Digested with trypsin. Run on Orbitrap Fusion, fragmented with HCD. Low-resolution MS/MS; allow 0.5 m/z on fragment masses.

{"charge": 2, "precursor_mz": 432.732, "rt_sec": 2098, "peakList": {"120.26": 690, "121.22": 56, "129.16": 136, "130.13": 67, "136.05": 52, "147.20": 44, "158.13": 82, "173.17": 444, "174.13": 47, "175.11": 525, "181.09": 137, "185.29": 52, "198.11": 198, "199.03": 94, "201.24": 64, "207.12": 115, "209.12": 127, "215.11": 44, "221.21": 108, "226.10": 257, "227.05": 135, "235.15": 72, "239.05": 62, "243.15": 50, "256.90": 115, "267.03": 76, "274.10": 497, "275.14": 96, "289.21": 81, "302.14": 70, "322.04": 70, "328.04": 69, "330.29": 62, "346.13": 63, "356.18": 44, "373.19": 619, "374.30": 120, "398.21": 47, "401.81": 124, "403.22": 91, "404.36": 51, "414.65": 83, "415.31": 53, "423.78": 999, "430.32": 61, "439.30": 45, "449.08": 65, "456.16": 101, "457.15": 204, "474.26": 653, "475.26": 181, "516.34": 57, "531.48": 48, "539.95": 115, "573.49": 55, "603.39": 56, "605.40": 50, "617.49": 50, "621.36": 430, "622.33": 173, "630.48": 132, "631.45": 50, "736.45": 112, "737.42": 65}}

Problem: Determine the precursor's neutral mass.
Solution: Using (m/z − 1.00728) × 2, the mass is 863.449 Da.

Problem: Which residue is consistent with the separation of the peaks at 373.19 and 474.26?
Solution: The spacing of 101.07 matches threonine (T), whose residue mass is 101.05.

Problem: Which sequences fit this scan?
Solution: QDFTVVR
Chance of being right: 99%
Could also be: none in contention

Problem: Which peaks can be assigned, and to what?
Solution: 158.13 (y1-NH3); 175.11 (y1); 226.10 (b2-H2O); 274.10 (y2); 356.18 (y3-NH3); 373.19 (y3); 374.30 (y3 isotope); 423.78 (p-H2O++); 474.26 (y4); 475.26 (y4 isotope); 603.39 (y5-H2O); 621.36 (y5); 622.33 (y5 isotope); 736.45 (y6); 737.42 (y6 isotope)

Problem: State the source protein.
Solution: Large ribosomal subunit protein bL21 (rplU, A9VYM8), residues 91 to 97.

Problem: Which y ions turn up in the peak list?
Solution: y1, y2, y3, y4, y5 and y6.